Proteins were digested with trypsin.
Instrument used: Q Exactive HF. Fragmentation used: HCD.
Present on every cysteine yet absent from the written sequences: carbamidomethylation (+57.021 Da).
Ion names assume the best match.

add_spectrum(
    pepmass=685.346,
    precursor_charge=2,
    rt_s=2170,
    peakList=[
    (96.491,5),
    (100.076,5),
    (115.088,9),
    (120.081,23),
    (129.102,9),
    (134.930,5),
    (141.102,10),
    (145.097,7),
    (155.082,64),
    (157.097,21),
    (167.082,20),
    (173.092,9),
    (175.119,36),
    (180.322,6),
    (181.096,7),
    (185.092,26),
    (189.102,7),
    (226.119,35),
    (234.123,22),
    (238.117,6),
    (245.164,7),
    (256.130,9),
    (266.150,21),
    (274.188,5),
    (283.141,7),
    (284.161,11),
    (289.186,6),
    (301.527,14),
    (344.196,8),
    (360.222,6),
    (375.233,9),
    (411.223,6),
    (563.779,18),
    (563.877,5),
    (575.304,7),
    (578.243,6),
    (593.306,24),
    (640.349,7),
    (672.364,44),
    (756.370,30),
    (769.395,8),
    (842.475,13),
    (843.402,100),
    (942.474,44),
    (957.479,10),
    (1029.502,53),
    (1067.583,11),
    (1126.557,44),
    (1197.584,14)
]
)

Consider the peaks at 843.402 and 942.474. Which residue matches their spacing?
They sit 99.072 apart, and that matches valine (V) (residue mass 99.068).

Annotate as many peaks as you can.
{"y1 +R": 175.119, "y2 +V": 274.188, "y3 +T": 375.233, "y5 +SM": 593.306, "y6 +Y": 756.370, "y7 +S": 843.402, "y8 +V": 942.474, "y9 +S": 1029.502, "y10 +P": 1126.557, "y10 2+": 563.779, "y11 +A": 1197.584, "b2 +AT": 173.092, "y5-H2O": 575.304, "b2-H2O": 155.082, "b3-H2O": 226.119, "a2": 145.097, "internal PS-CO": 157.097, "internal PS-H2O": 167.082, "internal PS": 185.092, "internal APS-H2O": 238.117, "internal APS": 256.130, "internal PSV-H2O": 266.150, "internal PSV": 284.161}

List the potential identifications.
ATAPSVSYSMTVR
Posterior probability: 99%